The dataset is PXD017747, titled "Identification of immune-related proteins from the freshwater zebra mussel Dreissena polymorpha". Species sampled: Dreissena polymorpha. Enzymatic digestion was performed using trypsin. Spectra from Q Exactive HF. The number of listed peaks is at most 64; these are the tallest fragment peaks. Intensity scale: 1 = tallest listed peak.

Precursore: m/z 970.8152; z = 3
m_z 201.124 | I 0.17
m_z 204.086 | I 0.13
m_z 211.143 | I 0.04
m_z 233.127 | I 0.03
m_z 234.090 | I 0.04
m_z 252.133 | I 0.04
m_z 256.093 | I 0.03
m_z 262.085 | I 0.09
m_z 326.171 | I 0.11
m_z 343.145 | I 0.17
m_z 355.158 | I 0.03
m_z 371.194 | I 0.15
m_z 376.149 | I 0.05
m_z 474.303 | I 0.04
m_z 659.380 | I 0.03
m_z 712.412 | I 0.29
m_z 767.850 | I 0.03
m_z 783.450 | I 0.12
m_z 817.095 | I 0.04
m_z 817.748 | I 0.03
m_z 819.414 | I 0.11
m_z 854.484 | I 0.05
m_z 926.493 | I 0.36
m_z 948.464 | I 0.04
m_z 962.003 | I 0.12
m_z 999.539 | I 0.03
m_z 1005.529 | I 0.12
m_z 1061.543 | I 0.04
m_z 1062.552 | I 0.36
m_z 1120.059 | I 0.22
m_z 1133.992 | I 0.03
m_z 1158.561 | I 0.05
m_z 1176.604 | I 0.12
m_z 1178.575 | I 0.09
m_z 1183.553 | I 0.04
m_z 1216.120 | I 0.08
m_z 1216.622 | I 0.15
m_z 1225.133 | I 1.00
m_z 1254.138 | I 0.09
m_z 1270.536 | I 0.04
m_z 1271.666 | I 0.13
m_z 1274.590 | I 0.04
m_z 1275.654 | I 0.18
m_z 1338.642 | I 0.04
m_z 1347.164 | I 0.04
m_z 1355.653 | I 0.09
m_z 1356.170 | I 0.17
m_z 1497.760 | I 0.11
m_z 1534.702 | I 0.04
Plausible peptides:
#1 VTC[Carbamidomethyl]TPLDNSAPTRPEPILEC[Carbamidomethyl]SNGLLR (confidence 90%)
PTMs: carbamidomethylation on C3 and carbamidomethylation on C20
Calculated mass: 2909.4375 Da
Precursor error: -4.7 ppm
Share of listed intensity explained: 69%
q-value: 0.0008
Precursor neutral mass: 2909.424 Da
Fragment annotation:
ion	m/z
b2	201.12
internal PL	211.14
internal TC[Carbamidomethyl]-CO	234.09
internal TC[Carbamidomethyl]	262.09
internal PLD	326.17
b3-H2O	343.15
y6	659.38
y7	819.41
y16++	926.49
y8	948.46
y17++	962.00
y18++	1005.53
y9	1061.54
y19++	1062.55
y20++	1120.06
y21++	1176.60
y22-H2O++	1216.12
y22-NH3++	1216.62
y22++	1225.13
y11	1271.67
y23++	1275.65
y24-NH3++	1347.16
y24++	1355.65
y13	1497.76